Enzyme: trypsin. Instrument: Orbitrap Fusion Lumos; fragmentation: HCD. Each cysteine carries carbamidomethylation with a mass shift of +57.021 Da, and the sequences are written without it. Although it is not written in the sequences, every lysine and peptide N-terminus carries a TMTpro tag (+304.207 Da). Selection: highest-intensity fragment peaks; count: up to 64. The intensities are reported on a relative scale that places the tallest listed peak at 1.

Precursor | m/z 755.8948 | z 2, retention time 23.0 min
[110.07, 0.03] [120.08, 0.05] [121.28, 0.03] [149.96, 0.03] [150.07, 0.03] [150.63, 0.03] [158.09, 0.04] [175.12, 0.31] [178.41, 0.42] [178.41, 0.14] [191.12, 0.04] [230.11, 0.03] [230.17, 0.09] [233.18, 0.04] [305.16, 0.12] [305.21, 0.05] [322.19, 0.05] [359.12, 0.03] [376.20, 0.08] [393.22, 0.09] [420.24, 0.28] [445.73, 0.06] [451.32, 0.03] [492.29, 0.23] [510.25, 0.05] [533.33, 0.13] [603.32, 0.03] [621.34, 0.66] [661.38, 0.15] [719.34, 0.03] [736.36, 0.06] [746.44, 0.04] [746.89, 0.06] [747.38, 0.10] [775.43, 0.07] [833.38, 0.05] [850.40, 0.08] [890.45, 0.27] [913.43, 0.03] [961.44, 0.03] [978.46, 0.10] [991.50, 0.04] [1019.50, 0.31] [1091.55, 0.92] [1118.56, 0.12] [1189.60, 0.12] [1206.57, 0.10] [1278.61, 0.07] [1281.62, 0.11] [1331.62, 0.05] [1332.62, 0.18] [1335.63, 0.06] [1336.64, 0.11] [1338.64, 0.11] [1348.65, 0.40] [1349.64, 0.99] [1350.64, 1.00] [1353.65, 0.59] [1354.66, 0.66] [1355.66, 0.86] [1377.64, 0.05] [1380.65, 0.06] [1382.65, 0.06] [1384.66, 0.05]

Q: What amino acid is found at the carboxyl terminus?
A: Arginine, R.

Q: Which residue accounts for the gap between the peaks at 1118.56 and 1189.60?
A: The peaks are 71.04 apart, matching alanine (A) with residue mass 71.04.

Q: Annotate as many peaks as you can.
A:
mz,ion
120.08,F immonium
158.09,y1-NH3
175.12,y1
305.16,y2-NH3
305.21,intact tag
322.19,y2
359.12,internal NDE
376.20,y3-NH3
393.22,y3
420.24,b1
492.29,y4
533.33,b2
603.32,y5-H2O
621.34,y5
661.38,b3
719.34,y6-NH3
736.36,y6
746.89,precursor-H2O 2+
747.38,precursor-NH3 2+
775.43,b4
833.38,y7-NH3
850.40,y7
890.45,b5
961.44,y8-NH3
978.46,y8
991.50,a6
1019.50,b6
1091.55,y9
1118.56,b7
1189.60,b8

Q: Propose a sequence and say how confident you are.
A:
1. DLQNDEVAFR: 0.99